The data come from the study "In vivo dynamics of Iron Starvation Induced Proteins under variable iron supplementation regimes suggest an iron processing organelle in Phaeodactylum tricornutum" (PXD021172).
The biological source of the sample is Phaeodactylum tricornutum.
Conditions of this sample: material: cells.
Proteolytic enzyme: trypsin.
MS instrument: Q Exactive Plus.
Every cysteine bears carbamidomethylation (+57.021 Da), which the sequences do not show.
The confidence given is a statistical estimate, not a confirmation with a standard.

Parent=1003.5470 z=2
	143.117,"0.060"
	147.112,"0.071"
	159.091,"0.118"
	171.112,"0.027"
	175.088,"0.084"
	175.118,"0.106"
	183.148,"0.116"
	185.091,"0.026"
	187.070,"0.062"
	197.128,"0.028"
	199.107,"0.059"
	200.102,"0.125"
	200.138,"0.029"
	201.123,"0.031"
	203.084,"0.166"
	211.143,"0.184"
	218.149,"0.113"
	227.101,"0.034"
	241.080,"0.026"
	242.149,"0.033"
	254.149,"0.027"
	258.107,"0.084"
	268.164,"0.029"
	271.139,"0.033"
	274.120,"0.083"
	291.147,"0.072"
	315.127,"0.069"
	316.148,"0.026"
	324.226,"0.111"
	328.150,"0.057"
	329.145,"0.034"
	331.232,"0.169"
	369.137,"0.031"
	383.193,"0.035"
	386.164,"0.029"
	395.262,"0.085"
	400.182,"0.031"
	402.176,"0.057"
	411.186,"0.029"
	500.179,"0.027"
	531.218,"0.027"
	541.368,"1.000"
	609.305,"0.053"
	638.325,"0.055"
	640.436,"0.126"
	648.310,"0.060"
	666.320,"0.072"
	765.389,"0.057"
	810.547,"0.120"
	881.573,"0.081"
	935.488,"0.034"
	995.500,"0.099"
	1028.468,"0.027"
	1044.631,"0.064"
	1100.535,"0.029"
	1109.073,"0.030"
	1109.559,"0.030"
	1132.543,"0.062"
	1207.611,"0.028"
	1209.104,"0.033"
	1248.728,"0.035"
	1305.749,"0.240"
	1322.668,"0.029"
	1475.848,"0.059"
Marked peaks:
- y(1) +K, 147.112
- y(2) +A, 218.149
- y(3) +L, 331.232
- y(5) +PI, 541.368
- y(6) +V, 640.436
- y(8) +GL, 810.547
- y(9) +A, 881.573
- y(10) +Y, 1044.631
- y(12) +GF, 1248.728
- y(13) +G, 1305.749
- y(15) +GI, 1475.848
- b(2) +MA, 203.084
- b(3) +A, 274.120
- b(4) +Q, 402.176
- b(5) +E, 531.218
- y(2)-H2O, 200.138
- y(2)-NH3, 201.123
- a(2), 175.088
- internal GI-CO, 143.117
- internal GI, 171.112
- internal PI-CO, 183.148
- internal EG, 187.070
- internal VP, 197.128
- internal AQ, 200.102
- internal PI, 211.143
- internal AGL, 242.149
- internal QE, 258.107
- internal AAQ, 271.139
- internal QEG, 315.127
- internal PIL, 324.226
- internal AQE, 329.145
- internal AQEG, 386.164
- internal PILA, 395.262
- internal AAQE, 400.182
First choice: MAAQEGIGGFYAGLVPILAK
Match confidence: secure, 99%
Mods: none
Formula: C93H148N22O25S
Monoisotopic mass: 2005.0707 Da
Bonds covered: 14 of 19
Source protein: Mitochondrial phosphate carrier protein (PTTT1_LOCUS47326, A0A8J9SF90)
Position in protein: 109-128
Organism: Phaeodactylum tricornutum
Precursor neutral mass: 2005.079 Da